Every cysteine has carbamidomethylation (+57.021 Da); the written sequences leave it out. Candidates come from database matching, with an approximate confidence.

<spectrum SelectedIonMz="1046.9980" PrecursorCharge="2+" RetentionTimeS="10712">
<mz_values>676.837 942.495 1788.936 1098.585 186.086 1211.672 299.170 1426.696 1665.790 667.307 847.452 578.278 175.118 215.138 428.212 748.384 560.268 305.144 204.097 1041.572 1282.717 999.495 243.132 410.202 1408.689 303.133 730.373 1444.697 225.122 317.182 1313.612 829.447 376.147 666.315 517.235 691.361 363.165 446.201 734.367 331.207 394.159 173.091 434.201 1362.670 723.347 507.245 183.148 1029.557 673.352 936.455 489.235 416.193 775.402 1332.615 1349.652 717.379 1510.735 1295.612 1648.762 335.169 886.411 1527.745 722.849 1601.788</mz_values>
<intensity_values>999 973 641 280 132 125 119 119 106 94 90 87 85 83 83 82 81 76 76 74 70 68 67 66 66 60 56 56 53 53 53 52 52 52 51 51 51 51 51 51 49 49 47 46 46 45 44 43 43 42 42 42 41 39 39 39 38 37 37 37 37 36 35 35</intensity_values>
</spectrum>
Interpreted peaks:
y2-H2O	186.086
y2	204.097
a2	215.138
b2-H2O	225.122
b2	243.132
y3	305.144
b4-H2O	410.202
b4	428.212
y4-H2O	434.201
y7	667.307
b16-NH3++	886.411
b17-H2O++	936.455
b11-H2O	1295.612
b11	1313.612
b12-H2O	1408.689
b12	1426.696
b13	1527.745
y15-CH4SO	1601.788
y15-NH3	1648.762
y15	1665.790
Suggested sequence: ELGQPIIM[+15.9949]HDYITGGFTAN
Conf.: good
Monoisotopic mass: 2091.9935 Da
Precursor mass error: -5.8 ppm
Bond coverage: 7 of 18
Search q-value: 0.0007

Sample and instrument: The proteins were cleaved with trypsin. For these measurements the instrument was Q Exactive and fragmentation was done by HCD.